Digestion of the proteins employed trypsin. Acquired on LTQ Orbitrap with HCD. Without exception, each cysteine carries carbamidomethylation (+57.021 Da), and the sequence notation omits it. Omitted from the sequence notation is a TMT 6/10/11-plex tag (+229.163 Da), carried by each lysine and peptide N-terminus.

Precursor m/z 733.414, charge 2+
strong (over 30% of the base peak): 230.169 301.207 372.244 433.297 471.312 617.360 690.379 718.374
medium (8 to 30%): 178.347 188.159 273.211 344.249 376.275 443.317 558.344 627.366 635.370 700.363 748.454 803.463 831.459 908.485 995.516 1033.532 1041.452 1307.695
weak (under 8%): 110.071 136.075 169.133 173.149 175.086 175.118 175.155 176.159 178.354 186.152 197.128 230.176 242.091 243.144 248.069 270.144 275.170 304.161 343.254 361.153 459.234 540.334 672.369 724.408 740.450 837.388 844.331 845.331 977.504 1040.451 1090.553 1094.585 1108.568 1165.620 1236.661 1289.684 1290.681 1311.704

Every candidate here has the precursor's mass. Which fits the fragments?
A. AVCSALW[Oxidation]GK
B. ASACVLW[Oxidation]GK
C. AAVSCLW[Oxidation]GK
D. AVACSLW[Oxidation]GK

Best fit: C
For the b and y ions, the match counts are 10 for A, 10 for B, 16 for C and 12 for D.

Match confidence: 0.90
Explained peaks: 376.275 y1 | 433.297 y2 | 635.370 y3 | 748.454 y4 | 908.485 y5 | 995.516 y6 | 1094.585 y7 | 1165.620 y8 | 301.207 b1 | 372.244 b2 | 471.312 b3 | 558.344 b4 | 718.374 b5 | 831.459 b6 | 1033.532 b7 | 1090.553 b8 | 617.360 y3-H2O | 977.504 y6-H2O | 540.334 b4-H2O | 700.363 b5-H2O | 273.211 a1 | 344.249 a2 | 443.317 a3 | 690.379 a5 | 803.463 a6 | 724.408 parent-H2O²⁺ | 248.069 internal SC | 361.153 internal SCL | 230.169 tag ion